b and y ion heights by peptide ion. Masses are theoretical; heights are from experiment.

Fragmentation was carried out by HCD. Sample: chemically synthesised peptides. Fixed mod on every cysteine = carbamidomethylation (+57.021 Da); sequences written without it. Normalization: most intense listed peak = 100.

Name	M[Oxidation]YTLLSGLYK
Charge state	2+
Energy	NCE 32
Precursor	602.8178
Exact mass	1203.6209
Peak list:
m/z 894.529, Int. 100 = y8+
m/z 311.106, Int. 94 = b2+
m/z 567.314, Int. 73 = y5+
m/z 680.398, Int. 73 = y6+
m/z 793.482, Int. 62 = y7+
m/z 310.176, Int. 51 = y2+
m/z 412.154, Int. 32 = b3+
m/z 147.113, Int. 29 = y1+
m/z 480.282, Int. 26 = y4+
m/z 1057.593, Int. 15 = y9+
m/z 423.260, Int. 8 = y3+
m/z 525.238, Int. 3 = b4+
m/z 397.245, Int. 2 = y7++
m/z 638.322, Int. 1 = b5+
m/z 782.375, Int. 1 = b7+
m/z 340.703, Int. 1 = y6++

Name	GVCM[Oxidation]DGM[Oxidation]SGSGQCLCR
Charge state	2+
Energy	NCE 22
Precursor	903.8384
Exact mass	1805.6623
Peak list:
m/z 825.794, Int. 100 = y14++
m/z 1024.430, Int. 27 = y9+
m/z 608.264, Int. 24 = y4+
m/z 937.398, Int. 22 = y8+
m/z 335.150, Int. 21 = y2+
m/z 793.344, Int. 21 = y6+
m/z 579.190, Int. 17 = b5+
m/z 1228.487, Int. 14 = y11+
m/z 175.119, Int. 13 = y1+
m/z 1014.333, Int. 13 = b10+
m/z 783.247, Int. 13 = b7+
m/z 870.279, Int. 11 = b8+
m/z 745.778, Int. 10 = y13++
m/z 880.376, Int. 6 = y7+
m/z 464.163, Int. 6 = b4+
m/z 1343.514, Int. 6 = y12+
m/z 317.128, Int. 6 = b3+
m/z 736.323, Int. 5 = y5+
m/z 1199.413, Int. 4 = b12+
m/z 927.300, Int. 4 = b9+
m/z 448.234, Int. 4 = y3+

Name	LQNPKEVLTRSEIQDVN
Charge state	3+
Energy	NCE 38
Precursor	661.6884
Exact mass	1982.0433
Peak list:
m/z 242.150, Int. 100 = b2+
m/z 698.383, Int. 100 = b12++
m/z 876.468, Int. 92 = b15++
m/z 133.061, Int. 55 = y1+
m/z 754.925, Int. 39 = b13++
m/z 356.193, Int. 36 = b3+
m/z 818.954, Int. 15 = b14++
m/z 809.452, Int. 13 = b7+
m/z 710.383, Int. 11 = b6+
m/z 590.346, Int. 8 = b10++
m/z 1395.759, Int. 6 = b12+
m/z 633.862, Int. 4 = b11++
m/z 922.536, Int. 3 = b8+
m/z 1023.583, Int. 3 = b9+
m/z 232.129, Int. 3 = y2+